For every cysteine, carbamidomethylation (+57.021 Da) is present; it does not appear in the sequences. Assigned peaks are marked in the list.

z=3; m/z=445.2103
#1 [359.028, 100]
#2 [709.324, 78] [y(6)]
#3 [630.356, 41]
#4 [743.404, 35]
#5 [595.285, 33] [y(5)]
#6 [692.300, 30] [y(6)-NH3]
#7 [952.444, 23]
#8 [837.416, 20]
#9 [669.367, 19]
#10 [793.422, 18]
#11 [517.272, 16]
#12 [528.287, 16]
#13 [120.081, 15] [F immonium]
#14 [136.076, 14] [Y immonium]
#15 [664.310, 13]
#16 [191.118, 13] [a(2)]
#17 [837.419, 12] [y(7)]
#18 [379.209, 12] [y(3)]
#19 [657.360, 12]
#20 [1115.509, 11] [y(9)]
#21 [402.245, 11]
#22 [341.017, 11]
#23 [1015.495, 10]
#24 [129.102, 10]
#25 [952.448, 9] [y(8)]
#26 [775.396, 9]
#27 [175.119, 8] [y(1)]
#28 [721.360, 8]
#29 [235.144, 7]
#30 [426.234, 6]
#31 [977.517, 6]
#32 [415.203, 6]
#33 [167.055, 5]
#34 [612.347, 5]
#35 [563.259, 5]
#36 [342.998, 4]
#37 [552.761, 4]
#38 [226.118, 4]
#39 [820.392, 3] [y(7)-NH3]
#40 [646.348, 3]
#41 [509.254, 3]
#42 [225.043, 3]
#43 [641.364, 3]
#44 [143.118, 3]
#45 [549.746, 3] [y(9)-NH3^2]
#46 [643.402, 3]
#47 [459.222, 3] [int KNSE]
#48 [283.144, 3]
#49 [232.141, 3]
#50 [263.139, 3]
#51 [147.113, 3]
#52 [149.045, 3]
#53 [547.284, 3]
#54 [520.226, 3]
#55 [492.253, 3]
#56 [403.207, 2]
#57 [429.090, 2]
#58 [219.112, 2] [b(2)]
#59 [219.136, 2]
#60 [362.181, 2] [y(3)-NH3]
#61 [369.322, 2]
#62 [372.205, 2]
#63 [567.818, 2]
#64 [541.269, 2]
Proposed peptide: AFYDKNSEGFR
P(correct): 99%
Other possibilities: none close
Elemental formula: C60H84N16O19; Theoretical neutral mass: 1332.6099 Da; Matched intensity: 34%; Protein match: Uncharacterized protein (CHLRE_16g670973v5, A8JBE2); Location: 197-207; Protein's organism: Chlamydomonas reinhardtii; Observed mass: 1332.609 Da; Order taken from the database: A1-F2, S7-E8, G9-F10

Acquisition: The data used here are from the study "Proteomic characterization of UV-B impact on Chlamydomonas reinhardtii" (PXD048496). Source organism: Chlamydomonas reinhardtii. Sample details: material: cells, membrane-enriched pellet; treatment: UV-B; time: 16 h; medium: High Salt Medium. The peptides result from digestion with trypsin. The instrument used was Q Exactive HF.